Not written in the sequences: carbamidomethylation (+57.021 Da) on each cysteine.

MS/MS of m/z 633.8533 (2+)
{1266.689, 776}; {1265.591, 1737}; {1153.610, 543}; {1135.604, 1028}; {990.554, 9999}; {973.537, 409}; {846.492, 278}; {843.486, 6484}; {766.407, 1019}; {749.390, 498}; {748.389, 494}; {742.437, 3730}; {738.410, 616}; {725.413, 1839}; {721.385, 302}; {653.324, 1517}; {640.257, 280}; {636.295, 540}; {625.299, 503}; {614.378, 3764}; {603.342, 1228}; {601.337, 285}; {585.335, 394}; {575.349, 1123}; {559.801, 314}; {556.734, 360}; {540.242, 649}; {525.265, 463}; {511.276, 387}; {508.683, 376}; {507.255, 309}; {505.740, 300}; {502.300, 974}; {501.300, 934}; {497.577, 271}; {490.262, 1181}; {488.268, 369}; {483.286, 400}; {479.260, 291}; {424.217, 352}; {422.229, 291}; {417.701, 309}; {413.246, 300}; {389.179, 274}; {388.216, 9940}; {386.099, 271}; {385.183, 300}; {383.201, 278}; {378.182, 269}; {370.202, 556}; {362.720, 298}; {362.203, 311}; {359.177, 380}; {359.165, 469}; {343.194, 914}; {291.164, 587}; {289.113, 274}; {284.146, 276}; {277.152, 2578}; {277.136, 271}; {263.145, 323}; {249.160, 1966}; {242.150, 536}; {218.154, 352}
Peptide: IYFTQLLPSGK - 99%
Modified residues: none
Molecular formula: C61H95N13O16
Calculated monoisotopic mass: 1265.7020 Da
Backbone bonds with an ion: 8 of 10
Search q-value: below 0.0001
From protein: Low-density lipoprotein receptor-related protein 2 (LRP2, F1N6H1)
Location: 2429-2439
Residues whose order the peaks leave open: S9-K11
Explained peaks:
mz,ion
291.164,y3
388.216,y4
501.300,y5
614.378,y6
742.437,y7
843.486,y8
990.554,y9
1153.610,y10
277.152,b2
424.217,b3
525.265,b4
653.324,b5
766.407,b6
370.202,y4-H2O
483.286,y5-H2O
242.150,y5-H2O 2+
725.413,y7-NH3
362.720,y7-H2O 2+
413.246,y8-H2O 2+
1135.604,y10-H2O
507.255,b4-H2O
636.295,b5-NH3
748.389,b6-H2O
249.160,a2
738.410,a6
1266.689,precursor
343.194,TQL internal
490.262,FTQL internal
540.242,YFTQ internal

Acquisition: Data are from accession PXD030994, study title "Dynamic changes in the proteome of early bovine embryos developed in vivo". Organism: Bos taurus. Sample details: strain: Holstein (donor dams); material: pooled embryos; setting: developed in vivo; time: blastocyst. Proteins were subjected to digestion with trypsin. Analysis was carried out on timsTOF Pro.